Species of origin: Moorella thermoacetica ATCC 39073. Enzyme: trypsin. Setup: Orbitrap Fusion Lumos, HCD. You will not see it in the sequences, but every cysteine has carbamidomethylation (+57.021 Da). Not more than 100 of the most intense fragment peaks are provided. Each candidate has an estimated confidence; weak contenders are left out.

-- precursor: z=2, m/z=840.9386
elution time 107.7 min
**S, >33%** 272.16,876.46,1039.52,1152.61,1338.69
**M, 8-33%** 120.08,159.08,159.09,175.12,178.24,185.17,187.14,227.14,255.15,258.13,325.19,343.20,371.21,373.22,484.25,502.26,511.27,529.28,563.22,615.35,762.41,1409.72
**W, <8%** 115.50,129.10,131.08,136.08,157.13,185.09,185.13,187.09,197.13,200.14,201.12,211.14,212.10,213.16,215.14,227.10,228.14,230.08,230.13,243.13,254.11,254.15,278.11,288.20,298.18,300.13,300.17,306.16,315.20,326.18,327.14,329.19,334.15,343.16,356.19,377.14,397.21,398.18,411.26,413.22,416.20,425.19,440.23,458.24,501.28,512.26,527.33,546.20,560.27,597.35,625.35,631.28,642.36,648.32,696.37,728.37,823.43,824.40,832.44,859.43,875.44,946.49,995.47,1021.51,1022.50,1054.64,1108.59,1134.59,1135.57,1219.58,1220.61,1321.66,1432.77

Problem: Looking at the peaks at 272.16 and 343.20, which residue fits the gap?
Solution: Here the gap is 71.04, a match for alanine (A) with its residue mass of 71.04.

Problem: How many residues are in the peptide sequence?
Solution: The peptide is 14 residues long.

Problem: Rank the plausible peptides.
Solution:
#1 SALAWLYNFLETPR | 0.99

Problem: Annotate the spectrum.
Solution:
y8 1039.52
y9 1152.61
b3 272.16
y10 1338.69
y7 876.46
b4 343.20
immonium W 159.09
y3 373.22
b12 1409.72
y6 762.41
y1 175.12
y5 615.35
y4 502.26
b2 159.08
internal AW 258.13
b4-H2O 325.19
b5 529.28
y2-NH3 255.15
internal LAW 371.21
b5-H2O 511.27
immonium F 120.08
y4-H2O 484.25
immonium Y 136.08
internal LE-CO 215.14
a2 131.08
b3-H2O 254.15
internal AL 185.13
b6 642.36
a5 501.28
y8-NH3 1022.50
internal WL 300.17
a4 315.20
y8-H2O 1021.51
p-NH3²⁺ 832.44
internal AL-CO 157.13
internal YN 278.11
internal AW-CO 230.13
y9-NH3 1135.57
y7-NH3 859.43
internal LE 243.13
y3-NH3 356.19
y10-NH3 1321.66
y9-H2O 1134.59
internal YNF 425.19

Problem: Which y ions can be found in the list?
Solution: y1, y3, y4, y5, y6, y7, y8, y9 and y10.

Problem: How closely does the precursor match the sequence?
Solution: Error -2.7 ppm vs. calculated m/z 840.9408.